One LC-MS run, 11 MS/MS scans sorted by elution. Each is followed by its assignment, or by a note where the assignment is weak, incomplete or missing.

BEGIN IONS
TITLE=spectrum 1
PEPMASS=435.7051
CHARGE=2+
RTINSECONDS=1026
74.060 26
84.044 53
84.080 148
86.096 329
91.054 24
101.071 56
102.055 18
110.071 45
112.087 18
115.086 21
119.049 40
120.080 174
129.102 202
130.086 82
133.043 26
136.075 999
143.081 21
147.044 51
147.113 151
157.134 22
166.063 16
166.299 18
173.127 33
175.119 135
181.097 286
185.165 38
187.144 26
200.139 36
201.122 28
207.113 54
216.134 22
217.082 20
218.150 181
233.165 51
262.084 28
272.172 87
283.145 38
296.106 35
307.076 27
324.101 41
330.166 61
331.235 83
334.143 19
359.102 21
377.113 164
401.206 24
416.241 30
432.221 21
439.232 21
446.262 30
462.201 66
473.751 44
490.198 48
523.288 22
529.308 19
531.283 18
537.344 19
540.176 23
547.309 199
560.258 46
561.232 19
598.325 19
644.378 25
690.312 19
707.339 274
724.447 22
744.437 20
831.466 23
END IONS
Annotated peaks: 136.075 -> immonium Y | 86.096 -> immonium L/I | 707.339 -> y6 | 129.102 -> y1-H2O | 547.309 -> y5 | 218.150 -> y2 | 377.113 -> internal C[Carbamidomethyl]TD | 147.113 -> y1 | 84.080 -> immonium K-NH3 | 331.235 -> y3 | 130.086 -> y1-NH3 | 330.166 -> internal TDI | 490.198 -> internal C[Carbamidomethyl]TDI | 324.101 -> b2 | 200.139 -> y2-H2O | 296.106 -> a2 | 446.262 -> y4 | 201.122 -> y2-NH3 | 262.084 -> internal C[Carbamidomethyl]T | 74.060 -> immonium T | 133.043 -> immonium C(cam) | 401.206 -> internal TDIA | 540.176 -> b4 | 359.102 -> internal C[Carbamidomethyl]TD-H2O | 217.082 -> internal TD | 690.312 -> y6-NH3
Call: YC[Carbamidomethyl]TDIAK (firm)
Modified residues: carbamidomethylation on C2
Molecular formula: C37H59N9O13S
Protein match: 2-oxoglutarate dehydrogenase, mitochondrial (TGME49_244200, S8F732)
Taxon: Toxoplasma gondii
Order taken from the database: none

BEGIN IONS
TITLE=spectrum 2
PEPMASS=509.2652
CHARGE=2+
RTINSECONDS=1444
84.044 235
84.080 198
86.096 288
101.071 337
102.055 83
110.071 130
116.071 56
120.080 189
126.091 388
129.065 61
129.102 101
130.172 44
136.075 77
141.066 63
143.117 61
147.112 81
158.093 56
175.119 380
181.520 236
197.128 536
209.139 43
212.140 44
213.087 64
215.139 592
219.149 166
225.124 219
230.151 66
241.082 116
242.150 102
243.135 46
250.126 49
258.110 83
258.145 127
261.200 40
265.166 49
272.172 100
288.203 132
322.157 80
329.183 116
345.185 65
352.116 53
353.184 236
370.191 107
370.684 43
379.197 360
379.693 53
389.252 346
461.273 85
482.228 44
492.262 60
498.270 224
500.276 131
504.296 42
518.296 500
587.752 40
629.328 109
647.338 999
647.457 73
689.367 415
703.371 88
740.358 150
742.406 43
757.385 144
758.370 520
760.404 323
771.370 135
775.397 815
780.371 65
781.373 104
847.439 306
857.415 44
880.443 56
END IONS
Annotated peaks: 647.338 -> y5 | 775.397 -> y6 | 215.139 -> a2 | 758.370 -> y6-NH3 | 518.296 -> y4 | 175.119 -> y1 | 379.197 -> y6-H2O++ | 389.252 -> y3 | 101.071 -> immonium Q | 86.096 -> immonium L/I | 353.184 -> b3-H2O | 84.044 -> immonium E-H2O | 225.124 -> b2-H2O | 757.385 -> y6-H2O | 288.203 -> y2 | 629.328 -> y5-H2O | 242.150 -> internal LQ | 102.055 -> a1 | 258.110 -> internal QE | 158.093 -> y1-NH3 | 379.693 -> y6-NH3++ | 243.135 -> b2 | 482.228 -> b4-H2O
Call: ELQEETLR (firm)
Modified residues: none
Molecular formula: C42H72N12O17
Protein match: Uncharacterized protein (TGME49_289540, S8EZZ7)
Taxon: Toxoplasma gondii
Order taken from the database: E1-L2

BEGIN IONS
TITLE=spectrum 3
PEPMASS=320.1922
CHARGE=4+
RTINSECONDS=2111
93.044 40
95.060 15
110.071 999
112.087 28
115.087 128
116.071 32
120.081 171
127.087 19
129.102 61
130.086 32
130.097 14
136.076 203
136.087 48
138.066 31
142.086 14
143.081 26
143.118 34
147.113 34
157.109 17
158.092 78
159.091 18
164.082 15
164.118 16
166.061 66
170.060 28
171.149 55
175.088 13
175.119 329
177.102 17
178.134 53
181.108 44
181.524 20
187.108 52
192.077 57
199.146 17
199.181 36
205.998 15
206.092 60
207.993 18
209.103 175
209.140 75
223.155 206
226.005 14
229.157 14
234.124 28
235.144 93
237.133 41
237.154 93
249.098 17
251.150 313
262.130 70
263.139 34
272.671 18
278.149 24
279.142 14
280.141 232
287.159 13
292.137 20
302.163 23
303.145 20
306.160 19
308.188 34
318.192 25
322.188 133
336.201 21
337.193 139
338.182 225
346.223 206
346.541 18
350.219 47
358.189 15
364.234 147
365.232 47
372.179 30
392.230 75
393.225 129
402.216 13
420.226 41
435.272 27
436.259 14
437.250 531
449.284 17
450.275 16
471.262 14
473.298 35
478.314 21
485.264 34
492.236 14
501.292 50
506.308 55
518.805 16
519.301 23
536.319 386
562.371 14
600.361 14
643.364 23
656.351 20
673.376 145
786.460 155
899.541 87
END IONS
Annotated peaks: 110.071 -> immonium H | 437.250 -> y3 | 536.319 -> y4 | 175.119 -> y1 | 251.150 -> internal HL | 280.141 -> internal AAH | 338.182 -> y2 | 223.155 -> internal HL-CO | 136.076 -> immonium Y | 209.103 -> internal AH | 786.460 -> y6 | 364.234 -> internal HLL | 673.376 -> y5 | 337.193 -> y5++ | 322.188 -> internal AHL | 393.225 -> internal AAHL | 115.087 -> internal AA-CO | 235.144 -> internal VY-CO | 899.541 -> y7 | 158.092 -> y1-NH3 | 209.140 -> internal HV-CO | 501.292 -> internal HLLH | 350.219 -> internal LHV | 181.108 -> internal AH-CO | 420.226 -> y3-NH3 | 237.133 -> internal HV | 143.118 -> a2 | 263.139 -> internal VY | 112.087 -> immonium R-NH3 | 435.272 -> internal AHLL | 143.081 -> internal AA | 336.201 -> internal HVV | 656.351 -> y5-NH3 | 157.109 -> y1-H2O | 449.284 -> internal LHVV | 518.805 -> y8++ | 450.275 -> y7++
Call: VAAHLLHVVYR (firm)
Modified residues: none
Molecular formula: C60H96N18O13
Protein match: Transmembrane protein (TGME49_289380, S8F388)
Taxon: Toxoplasma gondii
Order taken from the database: V1-A3

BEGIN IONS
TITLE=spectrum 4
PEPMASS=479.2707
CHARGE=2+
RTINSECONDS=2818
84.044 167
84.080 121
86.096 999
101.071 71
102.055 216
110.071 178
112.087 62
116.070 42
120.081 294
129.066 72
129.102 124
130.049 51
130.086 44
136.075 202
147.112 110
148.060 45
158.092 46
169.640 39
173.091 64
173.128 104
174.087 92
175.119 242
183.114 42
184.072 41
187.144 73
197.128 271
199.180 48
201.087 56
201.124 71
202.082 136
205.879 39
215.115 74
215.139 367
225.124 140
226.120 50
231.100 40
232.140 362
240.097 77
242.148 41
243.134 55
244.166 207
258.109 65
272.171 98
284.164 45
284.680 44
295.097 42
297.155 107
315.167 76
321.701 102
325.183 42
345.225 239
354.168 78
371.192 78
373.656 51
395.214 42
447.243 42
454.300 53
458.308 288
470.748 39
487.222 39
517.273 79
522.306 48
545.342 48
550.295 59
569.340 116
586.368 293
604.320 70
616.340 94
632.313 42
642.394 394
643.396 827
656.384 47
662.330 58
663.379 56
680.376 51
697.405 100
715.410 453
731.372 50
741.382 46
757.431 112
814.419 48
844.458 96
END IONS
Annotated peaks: 86.096 -> immonium L/I | 715.410 -> y6 | 215.139 -> a2 | 232.140 -> y2 | 586.368 -> y5 | 458.308 -> y4 | 175.119 -> y1 | 345.225 -> y3 | 102.055 -> a1 | 84.044 -> immonium E-H2O | 225.124 -> b2-H2O | 569.340 -> y5-NH3 | 697.405 -> y6-H2O | 354.168 -> b3-H2O | 371.192 -> internal LEQ | 215.115 -> y2-NH3 | 101.071 -> immonium Q | 112.087 -> immonium R-NH3 | 243.134 -> b2 | 158.092 -> y1-NH3
Call: ELEQIIGR (firm)
Modified residues: none
Molecular formula: C41H72N12O14
Protein match: serine C-palmitoyltransferase (TGME49_290970, A0A125YGM8)
Taxon: Toxoplasma gondii
Order taken from the database: E1-L2
Apparently also in the isolation window: ISTAMPIPK/2 at m/z 479.28, with 147.112 -> y1 | 201.124 -> b2 | 244.166 -> y2 | 454.300 -> y4 | 656.384 -> y6 | 757.431 -> y7 | 844.458 -> y8

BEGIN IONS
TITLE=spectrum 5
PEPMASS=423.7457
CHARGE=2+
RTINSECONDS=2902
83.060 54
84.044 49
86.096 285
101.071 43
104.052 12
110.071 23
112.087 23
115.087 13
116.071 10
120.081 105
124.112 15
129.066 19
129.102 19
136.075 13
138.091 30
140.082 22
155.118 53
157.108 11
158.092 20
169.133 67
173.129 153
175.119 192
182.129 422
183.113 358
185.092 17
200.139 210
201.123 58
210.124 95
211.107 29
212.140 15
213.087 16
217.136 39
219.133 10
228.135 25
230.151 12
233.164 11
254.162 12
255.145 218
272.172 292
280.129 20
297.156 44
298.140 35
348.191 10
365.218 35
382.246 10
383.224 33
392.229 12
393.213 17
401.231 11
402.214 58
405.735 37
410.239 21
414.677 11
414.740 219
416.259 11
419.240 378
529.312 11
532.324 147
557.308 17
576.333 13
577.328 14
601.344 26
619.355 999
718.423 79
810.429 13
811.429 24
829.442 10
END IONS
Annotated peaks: 619.355 -> y5 | 419.240 -> y3 | 183.113 -> internal SL-H2O | 272.172 -> y2 | 86.096 -> immonium L/I | 414.740 -> p-H2O++ | 255.145 -> y2-NH3 | 200.139 -> a2 | 175.119 -> y1 | 173.129 -> internal SL-CO | 532.324 -> y4 | 120.081 -> immonium F | 210.124 -> b2-H2O | 718.423 -> y6 | 201.123 -> internal SL | 402.214 -> y3-NH3 | 84.044 -> immonium Q-NH3 | 297.156 -> b3-H2O | 101.071 -> a1 | 298.140 -> b3-NH3 | 211.107 -> b2-NH3 | 601.344 -> y5-H2O | 228.135 -> b2 | 112.087 -> immonium R-NH3 | 410.239 -> b4-H2O | 158.092 -> y1-NH3 | 557.308 -> b5-H2O | 254.162 -> y2-H2O | 401.231 -> y3-H2O | 157.108 -> y1-H2O | 348.191 -> internal SLF
Call: QVSLFPR (firm)
Modified residues: none
Molecular formula: C39H63N11O10
Protein match: aspartate--tRNA ligase (TGME49_202530, S8F9A0)
Taxon: Toxoplasma gondii
Order taken from the database: none

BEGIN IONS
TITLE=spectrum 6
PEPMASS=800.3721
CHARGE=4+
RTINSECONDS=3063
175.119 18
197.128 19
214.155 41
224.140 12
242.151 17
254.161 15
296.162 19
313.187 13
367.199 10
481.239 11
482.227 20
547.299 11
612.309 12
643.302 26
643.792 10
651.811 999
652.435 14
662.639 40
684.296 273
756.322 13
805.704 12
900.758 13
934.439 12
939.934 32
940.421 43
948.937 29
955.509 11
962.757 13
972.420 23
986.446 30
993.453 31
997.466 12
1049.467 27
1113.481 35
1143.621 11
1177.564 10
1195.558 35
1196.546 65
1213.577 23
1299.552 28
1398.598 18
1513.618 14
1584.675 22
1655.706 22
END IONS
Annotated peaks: 940.421 -> y15-NH3++ | 939.934 -> y15-H2O++ | 948.937 -> y15++ | 972.420 -> b10-NH3 | 175.119 -> y1 | 612.309 -> y5-H2O
Call: TTWGGLDGNSEIAPWDIKWC[Carbamidomethyl]SGHPQTER (tentative)

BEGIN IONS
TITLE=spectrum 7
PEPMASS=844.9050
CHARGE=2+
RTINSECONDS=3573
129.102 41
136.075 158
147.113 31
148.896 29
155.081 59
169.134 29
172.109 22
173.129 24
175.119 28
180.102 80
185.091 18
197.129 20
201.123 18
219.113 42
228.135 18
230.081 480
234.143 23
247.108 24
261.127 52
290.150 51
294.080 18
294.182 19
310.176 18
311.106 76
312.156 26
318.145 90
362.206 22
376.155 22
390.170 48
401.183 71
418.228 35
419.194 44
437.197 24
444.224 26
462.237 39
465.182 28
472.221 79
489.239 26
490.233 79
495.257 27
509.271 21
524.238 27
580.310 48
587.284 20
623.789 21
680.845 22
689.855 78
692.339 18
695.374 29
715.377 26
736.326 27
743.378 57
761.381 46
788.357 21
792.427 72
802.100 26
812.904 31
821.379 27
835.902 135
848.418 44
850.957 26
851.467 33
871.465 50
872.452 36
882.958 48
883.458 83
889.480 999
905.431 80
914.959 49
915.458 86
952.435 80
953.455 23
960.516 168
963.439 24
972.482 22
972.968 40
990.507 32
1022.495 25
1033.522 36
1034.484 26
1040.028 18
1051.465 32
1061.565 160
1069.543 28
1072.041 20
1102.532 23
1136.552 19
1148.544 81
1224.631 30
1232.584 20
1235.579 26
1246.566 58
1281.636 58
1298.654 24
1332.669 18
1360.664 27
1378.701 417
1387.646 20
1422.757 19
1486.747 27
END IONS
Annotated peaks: 889.480 -> y8 | 1378.701 -> y13 | 960.516 -> y9 | 1061.565 -> y10 | 136.075 -> immonium Y | 835.902 -> p-H2O++ | 318.145 -> internal PGY | 490.233 -> internal PGYTA | 689.855 -> y13++ | 311.106 -> b2 | 792.427 -> y7 | 401.183 -> b4-CH4SO | 155.081 -> internal PG | 871.465 -> y8-H2O | 580.310 -> internal PPSLNA | 419.194 -> internal PGYT | 129.102 -> y1-H2O | 462.237 -> internal LNAY | 872.452 -> y8-NH3 | 812.904 -> p-CH4SO++ | 147.113 -> y1 | 1224.631 -> y11 | 695.374 -> y6 | 465.182 -> b4 | 495.257 -> y4 | 736.326 -> b7-CH4SO | 173.129 -> internal SL-CO | 247.108 -> b2-CH4SO | 680.845 -> y13-H2O++ | 509.271 -> internal PPSLN | 587.284 -> internal PGYTAP | 185.091 -> internal PS | 310.176 -> y2 | 228.135 -> internal LN | 201.123 -> internal SL
Call: YM[Oxidation]PGYTAPPSLNAYK (firm)
Modified residues: oxidation on M2
Molecular formula: C78H113N17O23S
Protein match: Uncharacterized protein (TGME49_291880, S8EXB5)
Taxon: Toxoplasma gondii
Order taken from the database: Y1-M2, P3-G4, S10-L11, N12-A13

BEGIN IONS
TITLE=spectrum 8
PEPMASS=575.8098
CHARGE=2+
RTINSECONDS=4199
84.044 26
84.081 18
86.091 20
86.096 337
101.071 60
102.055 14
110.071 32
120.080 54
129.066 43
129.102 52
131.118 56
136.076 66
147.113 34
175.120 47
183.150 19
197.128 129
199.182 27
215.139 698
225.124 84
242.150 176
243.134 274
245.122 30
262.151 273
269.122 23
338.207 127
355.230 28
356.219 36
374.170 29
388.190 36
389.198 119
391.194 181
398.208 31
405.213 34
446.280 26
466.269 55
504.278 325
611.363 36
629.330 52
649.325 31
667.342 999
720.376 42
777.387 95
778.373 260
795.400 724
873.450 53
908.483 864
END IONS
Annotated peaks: 667.342 -> y5 | 908.483 -> y7 | 795.400 -> y6 | 215.139 -> a2 | 86.096 -> immonium L/I | 504.278 -> y4 | 243.134 -> b2 | 262.151 -> y2 | 778.373 -> y6-NH3 | 391.194 -> y3 | 242.150 -> internal LQ | 338.207 -> b3-H2O | 389.198 -> y6-H2O++ | 777.387 -> y6-H2O | 225.124 -> b2-H2O | 136.076 -> immonium Y | 101.071 -> immonium Q | 466.269 -> b4-H2O | 629.330 -> b5-H2O | 175.120 -> y1 | 356.219 -> b3 | 405.213 -> internal LQY | 398.208 -> y6++ | 649.325 -> y5-H2O | 245.122 -> y2-NH3 | 374.170 -> y3-NH3 | 84.044 -> immonium E-H2O | 102.055 -> a1
Call: EILQYLESR (firm)
Modified residues: none
Molecular formula: C51H83N13O17
Protein match: SnoRNA binding domain-containing protein (TGME49_244100, A0A125YM09)
Taxon: Toxoplasma gondii
Order taken from the database: E1-I2

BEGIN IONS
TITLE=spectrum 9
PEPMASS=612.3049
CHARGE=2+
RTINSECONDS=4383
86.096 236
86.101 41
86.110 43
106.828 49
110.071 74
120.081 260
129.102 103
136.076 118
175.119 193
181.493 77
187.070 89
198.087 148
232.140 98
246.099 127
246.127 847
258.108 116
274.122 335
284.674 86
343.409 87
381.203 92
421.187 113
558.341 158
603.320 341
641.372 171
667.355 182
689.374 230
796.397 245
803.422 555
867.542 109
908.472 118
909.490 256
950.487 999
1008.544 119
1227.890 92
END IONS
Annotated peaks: 950.487 -> y8 | 246.127 -> a2 | 803.422 -> y7 | 274.122 -> b2 | 120.081 -> immonium F | 86.096 -> immonium L/I | 689.374 -> y6 | 175.119 -> y1 | 558.341 -> y5 | 421.187 -> b3 | 232.140 -> y2
Call: C[Carbamidomethyl]LFNMQVVGR (firm)
Modified residues: carbamidomethylation on C1
Molecular formula: C52H86N16O14S2
Protein match: C2 domain-containing protein (TGME49_203240, S8GE76)
Taxon: Toxoplasma gondii
Order taken from the database: C1-L2, Q6-V8

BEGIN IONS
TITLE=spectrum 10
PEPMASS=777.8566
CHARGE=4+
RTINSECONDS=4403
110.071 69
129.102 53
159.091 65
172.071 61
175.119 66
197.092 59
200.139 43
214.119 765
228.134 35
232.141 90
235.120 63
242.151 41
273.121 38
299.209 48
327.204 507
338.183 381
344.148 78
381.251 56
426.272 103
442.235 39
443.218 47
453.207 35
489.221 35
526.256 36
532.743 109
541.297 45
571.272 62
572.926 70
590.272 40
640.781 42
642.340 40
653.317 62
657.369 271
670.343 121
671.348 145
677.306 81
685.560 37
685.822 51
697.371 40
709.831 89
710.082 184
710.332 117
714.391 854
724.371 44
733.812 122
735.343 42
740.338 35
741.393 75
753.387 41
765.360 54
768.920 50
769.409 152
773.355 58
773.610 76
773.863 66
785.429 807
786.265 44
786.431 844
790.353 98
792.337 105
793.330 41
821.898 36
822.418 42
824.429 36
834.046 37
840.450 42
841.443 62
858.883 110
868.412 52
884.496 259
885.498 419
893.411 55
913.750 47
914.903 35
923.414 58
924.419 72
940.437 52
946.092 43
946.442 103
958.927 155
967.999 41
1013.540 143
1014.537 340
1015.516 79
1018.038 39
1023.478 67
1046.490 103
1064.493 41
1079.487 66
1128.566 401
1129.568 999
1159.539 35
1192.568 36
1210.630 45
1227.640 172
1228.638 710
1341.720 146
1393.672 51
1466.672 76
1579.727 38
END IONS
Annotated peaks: 338.183 -> y2 | 710.082 -> y25++++ iso1 | 958.927 -> y17++ | 733.812 -> y13++ | 710.332 -> y25++++ iso2 | 858.883 -> y15++ | 532.743 -> y9++ | 792.337 -> y6 | 790.353 -> y14++ | 709.831 -> y25++++ | 677.306 -> y5 | 773.610 -> p-NH3++++ | 924.419 -> b26+++ | 572.926 -> y15+++ | 110.071 -> immonium H | 175.119 -> y1 | 773.863 -> p-NH3++++ iso1 | 1079.487 -> b10 | 159.091 -> immonium W | 172.071 -> b2 | 773.355 -> p-H2O++++ | 923.414 -> y16++ | 893.411 -> b9 | 765.360 -> b14++ | 913.750 -> y24+++ | 946.092 -> y25+++ | 640.781 -> y11++ | 1064.493 -> y9 | 590.272 -> y4 | 1579.727 -> y14 | 273.121 -> b3 | 1192.568 -> b11 | 821.898 -> b15++ | 914.903 -> y16-NH3++ | 453.207 -> y3 | 489.221 -> y8++
Call: GNTPHDGITWIAEHLADTDSGKDSHDYR (firm)
Modified residues: none
Molecular formula: C132H194N40O48
Protein match: Transmembrane protein (TGME49_258870, S8F787)
Taxon: Toxoplasma gondii
Order taken from the database: G1-N2, H5-T9, A16-D17, T18-D19, G21-K22
Apparently also in the isolation window: VNIVDEVAGPTNLGR/2 at m/z 777.42, with 214.119 -> b2 | 232.141 -> y2 | 327.204 -> b3 | 426.272 -> b4 | 541.297 -> b5 | 657.369 -> y6 | 670.343 -> b6 | 714.391 -> y7 | 769.409 -> b7 | 785.429 -> y8 | 840.450 -> b8 | 884.496 -> y9 | 1013.540 -> y10 | 1128.566 -> y11 | 1227.640 -> y12

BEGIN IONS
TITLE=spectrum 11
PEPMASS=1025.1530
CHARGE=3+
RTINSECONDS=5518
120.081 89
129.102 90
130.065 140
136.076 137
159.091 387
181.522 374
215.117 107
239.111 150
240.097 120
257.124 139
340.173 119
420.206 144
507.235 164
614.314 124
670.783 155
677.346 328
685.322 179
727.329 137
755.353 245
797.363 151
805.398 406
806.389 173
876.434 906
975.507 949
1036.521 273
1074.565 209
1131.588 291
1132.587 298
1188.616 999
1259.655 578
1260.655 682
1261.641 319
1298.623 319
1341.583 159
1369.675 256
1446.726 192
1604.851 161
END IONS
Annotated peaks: 1188.616 -> y13 | 975.507 -> y10 | 876.434 -> y9 | 1260.655 -> y14 iso1 | 1259.655 -> y14 | 805.398 -> y8 | 159.091 -> immonium W | 677.346 -> y7 | 1132.587 -> y12 iso1 | 1131.588 -> y12 | 1074.565 -> y11 | 507.235 -> y5 | 670.783 -> b13-NH3++ | 239.111 -> b2-H2O | 420.206 -> y4 | 257.124 -> b2 | 727.329 -> b14-NH3++ | 240.097 -> b2-NH3 | 215.117 -> y2-NH3 | 120.081 -> immonium F
Call: QQQM[Oxidation]AGGQHNFGGLGTWAGGVVAQGLSGMGR (good)
Modified residues: oxidation on M4
Molecular formula: C129H201N43O41S2
Protein match: RNA recognition motif-containing protein (TGME49_268200, A0A125YJ75)
Taxon: Toxoplasma gondii
Order taken from the database: Q3-W17, G25-L26, G28-R31

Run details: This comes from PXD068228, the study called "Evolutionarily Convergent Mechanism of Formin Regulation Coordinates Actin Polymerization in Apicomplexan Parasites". organism=Toxoplasma gondii ME49. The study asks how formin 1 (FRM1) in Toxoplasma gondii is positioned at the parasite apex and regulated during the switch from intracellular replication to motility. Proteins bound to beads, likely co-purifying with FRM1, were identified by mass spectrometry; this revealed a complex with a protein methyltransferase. Sample details: strain: ME49; extract: in-gel tryptic digest. Protein cleavage by trypsin. Spectra from Orbitrap Eclipse.